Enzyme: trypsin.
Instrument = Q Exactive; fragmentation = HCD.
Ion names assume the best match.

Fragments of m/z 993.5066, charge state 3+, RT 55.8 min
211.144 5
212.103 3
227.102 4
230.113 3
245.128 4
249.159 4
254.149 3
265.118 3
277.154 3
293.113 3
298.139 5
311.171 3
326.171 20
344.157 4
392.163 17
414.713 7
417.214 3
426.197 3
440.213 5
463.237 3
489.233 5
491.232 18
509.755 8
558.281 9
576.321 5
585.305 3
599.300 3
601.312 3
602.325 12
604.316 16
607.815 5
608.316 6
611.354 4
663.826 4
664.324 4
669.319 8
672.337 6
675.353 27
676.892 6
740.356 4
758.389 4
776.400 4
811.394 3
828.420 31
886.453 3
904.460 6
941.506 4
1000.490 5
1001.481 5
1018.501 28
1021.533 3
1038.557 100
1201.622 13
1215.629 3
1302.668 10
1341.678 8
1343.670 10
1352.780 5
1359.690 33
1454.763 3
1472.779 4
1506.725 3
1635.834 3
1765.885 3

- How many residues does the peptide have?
  26 residues in total.

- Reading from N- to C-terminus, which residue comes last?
  Arginine, R.

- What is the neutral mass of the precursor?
  The value is 2977.498 Da, the product of (m/z − 1.00728) and 3.

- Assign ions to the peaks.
  y5 602.325, y7 +PE 828.420, y7²⁺ 414.713, y8 +L 941.506, y9 +P 1038.557, y10 +Y 1201.622, y10²⁺ 601.312, y11 +T 1302.668, y12 +G 1359.690, y13 +L 1472.779, y14 +Y 1635.834, b2 +PF 245.128, b3 +M[Oxidation] 392.163, b4 +V 491.232, b5 +L 604.316, b6 +A 675.353, b7 +T 776.400, b8 +Q 904.460, b9 +N 1018.501, b12 +PVE 1343.670, b13 +Y 1506.725, y7-NH3 811.394, y9-NH3 1021.533, y12-H2O 1341.678, y13-H2O 1454.763, b6-CH4SO 611.354, b7-H2O 758.389, b8-H2O 886.453, b9-H2O 1000.490, b9-NH3 1001.481, a4 463.237, a5 576.321, int(PL) 211.144, int(NP) 212.103, int(PE) 227.102, int(TQ) 230.113, int(YL-CO) 249.159, int(TY) 265.118, int(YL) 277.154, int(EY) 293.113, int(PEA) 298.139, int(NPV) 311.171, int(PVE) 326.171, int(TQN) 344.157, int(PEAQ) 426.197, int(NPVE) 440.213, int(PVEY) 489.233

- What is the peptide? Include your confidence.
  PFM[Oxidation]VLATQNPVEYLGTYPLPEAQLDR, very strong

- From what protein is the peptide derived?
  ATPase associated with various cellular activities AAA_3 (Cthe_1054, A3DEA7, Acetivibrio thermocellus), residues 140 to 165.

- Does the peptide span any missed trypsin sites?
  Zero.

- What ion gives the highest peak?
  The annotation at m/z 1038.557 is y9, which stands for the last 9 residues (PLPEAQLDR), charge 1+.

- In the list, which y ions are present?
  y5, y7, y8, y9, y10, y11, y12, y13 and y14.